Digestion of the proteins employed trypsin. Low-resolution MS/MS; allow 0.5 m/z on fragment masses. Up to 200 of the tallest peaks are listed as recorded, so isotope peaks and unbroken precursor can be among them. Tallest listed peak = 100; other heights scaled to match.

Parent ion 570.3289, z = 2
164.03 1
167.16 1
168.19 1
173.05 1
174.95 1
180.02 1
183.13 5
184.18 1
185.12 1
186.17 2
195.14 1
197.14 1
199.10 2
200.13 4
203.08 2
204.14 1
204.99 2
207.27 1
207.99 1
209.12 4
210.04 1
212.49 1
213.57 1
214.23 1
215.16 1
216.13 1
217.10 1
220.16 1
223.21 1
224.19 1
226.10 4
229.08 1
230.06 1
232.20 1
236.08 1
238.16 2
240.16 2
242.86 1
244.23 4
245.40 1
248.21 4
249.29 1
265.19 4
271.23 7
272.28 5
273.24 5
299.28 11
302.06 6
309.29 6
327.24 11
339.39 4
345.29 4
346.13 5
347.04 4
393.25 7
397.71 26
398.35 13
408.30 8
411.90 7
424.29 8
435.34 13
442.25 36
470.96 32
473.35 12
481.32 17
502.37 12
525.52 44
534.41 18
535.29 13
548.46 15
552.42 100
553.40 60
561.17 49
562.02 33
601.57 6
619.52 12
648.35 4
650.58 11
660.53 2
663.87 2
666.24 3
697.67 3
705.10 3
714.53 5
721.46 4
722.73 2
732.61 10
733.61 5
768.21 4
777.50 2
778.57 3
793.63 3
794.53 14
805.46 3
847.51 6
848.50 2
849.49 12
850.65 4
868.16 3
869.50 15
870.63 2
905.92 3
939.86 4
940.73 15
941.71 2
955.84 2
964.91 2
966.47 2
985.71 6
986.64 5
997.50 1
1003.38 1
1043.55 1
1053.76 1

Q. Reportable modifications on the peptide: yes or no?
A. Yes, report a heavy SILAC label on K10 and a heavy SILAC label on K11.

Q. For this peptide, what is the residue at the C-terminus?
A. K (lysine).

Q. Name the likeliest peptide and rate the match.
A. AQAHIEAGAK[Label:13C(6)15N(2)]K[Label:13C(6)15N(2)] - high, 99%

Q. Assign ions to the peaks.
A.
183.13 b2-NH3
200.13 b2
271.23 b3
345.29 y3-NH3
408.30 b4
435.34 y8²⁺
470.96 y9²⁺
473.35 y5-NH3
561.17 prec-H2O²⁺
601.57 y6-H2O
619.52 y6
650.58 b6
714.53 y7-H2O
721.46 b7
732.61 y7
733.61 y7 M+1
778.57 b8
849.49 b9
850.65 b9 M+1
869.50 y8
870.63 y8 M+1
940.73 y9
941.71 y9 M+1
985.71 b10
986.64 b10 M+1